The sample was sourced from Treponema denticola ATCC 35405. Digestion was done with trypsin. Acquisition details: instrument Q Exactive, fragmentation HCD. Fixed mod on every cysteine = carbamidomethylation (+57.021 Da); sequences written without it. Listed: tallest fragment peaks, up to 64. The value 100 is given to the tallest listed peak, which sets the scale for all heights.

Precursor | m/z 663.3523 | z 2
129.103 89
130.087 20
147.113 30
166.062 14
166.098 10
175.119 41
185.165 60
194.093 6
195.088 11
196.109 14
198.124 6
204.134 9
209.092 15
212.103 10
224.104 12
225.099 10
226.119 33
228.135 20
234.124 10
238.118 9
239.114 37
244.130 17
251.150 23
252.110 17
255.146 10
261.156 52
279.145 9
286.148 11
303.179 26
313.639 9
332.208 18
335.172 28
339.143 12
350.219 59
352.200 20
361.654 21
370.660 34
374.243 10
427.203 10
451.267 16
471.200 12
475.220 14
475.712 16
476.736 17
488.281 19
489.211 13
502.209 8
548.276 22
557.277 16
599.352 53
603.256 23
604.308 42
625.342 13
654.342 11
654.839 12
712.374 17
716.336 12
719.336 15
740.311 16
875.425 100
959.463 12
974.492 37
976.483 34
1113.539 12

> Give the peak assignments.
  147.113 y1+ +K
  261.156 y2+ +N
  374.243 y3+ +L
  488.281 y4+ +N
  625.342 y5+ +H
  712.374 y6+ +S
  976.483 y8+ +TY
  1113.539 y9+ +H
  557.277 y9++
  350.219 b3+ +VIH
  451.267 b4+ +T
  476.736 b8++
  129.103 y1-H2O+
  130.087 y1-NH3+
  244.130 y2-NH3+
  959.463 y8-NH3+
  548.276 y9-H2O++
  332.208 b3-H2O+
  185.165 a2+
  654.342 precursor-H2O++
  654.839 precursor-NH3++
  339.143 int. SHN
  352.200 int. IHT
  489.211 int. HTYS
  502.209 int. YSHN

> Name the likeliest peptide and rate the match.
VIHTYSHNLNK, 0.99

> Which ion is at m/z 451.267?
The peak at m/z 451.267 is the ion b4+, which here means the first 4 residues (VIHT), charge 1+.

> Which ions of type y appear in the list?
y1, y2, y3, y4, y5, y6, y8 and y9.

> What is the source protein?
MutL protein (TDE_1024, Q73NX8), residues 101 to 111.